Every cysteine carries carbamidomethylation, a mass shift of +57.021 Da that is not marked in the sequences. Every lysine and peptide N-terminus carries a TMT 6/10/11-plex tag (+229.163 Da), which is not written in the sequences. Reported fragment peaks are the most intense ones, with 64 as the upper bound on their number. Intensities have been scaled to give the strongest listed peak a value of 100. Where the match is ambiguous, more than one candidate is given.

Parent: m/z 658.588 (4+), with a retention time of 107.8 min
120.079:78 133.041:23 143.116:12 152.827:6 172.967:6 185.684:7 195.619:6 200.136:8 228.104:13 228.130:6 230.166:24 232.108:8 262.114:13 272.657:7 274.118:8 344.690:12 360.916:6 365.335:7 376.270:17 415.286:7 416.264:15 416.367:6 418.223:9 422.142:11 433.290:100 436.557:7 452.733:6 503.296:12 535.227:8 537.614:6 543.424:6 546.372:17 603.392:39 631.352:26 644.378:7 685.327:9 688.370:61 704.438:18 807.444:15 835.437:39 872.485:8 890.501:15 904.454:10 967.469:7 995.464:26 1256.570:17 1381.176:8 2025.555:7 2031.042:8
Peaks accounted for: 376.270: y1 +K, 433.290: y2 +G, 546.372: y3 +L, 603.392: y4 +G, 704.438: y5 +T, 890.501: y7 +GE, 416.264: b2 +SV, 503.296: b3 +S, 631.352: b4 +Q, 688.370: b5 +G, 835.437: b6 +F, 995.464: b7 +C, 1256.570: b9 +FN, 872.485: y7-H2O, 807.444: a6, 967.469: a7, 200.136: internal-NI-CO, 228.130: internal-NI, 262.114: internal-FN, 274.118: internal-LC, 422.142: internal-CFN, 535.227: internal-CFNI, 120.079: immonium F, 133.041: immonium C(cam), 230.166: whole tag
Putative peptide: SVSQGFCFNILCVGETGLGK
Chance of being right: 0.99
Matched intensity: 77%
Bond coverage: 13 of 19
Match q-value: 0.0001
Protein's organism: Mus musculus
Neutral mass: 2630.323 Da
Order taken from the database: S1-V2, F8-N9, I10-V13, G14-E15

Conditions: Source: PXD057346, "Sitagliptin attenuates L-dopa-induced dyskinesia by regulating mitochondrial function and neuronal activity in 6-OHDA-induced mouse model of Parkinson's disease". Organism(s): Mus musculus. Recorded for this sample: run type: fraction series; material: striatum; mixed conditions: vehicle + L-dopa and sitagliptin + L-dopa; fraction: fraction 01. The enzyme used for digestion was trypsin. For these measurements the instrument was Orbitrap Exploris 240 and fragmentation was done by HCD.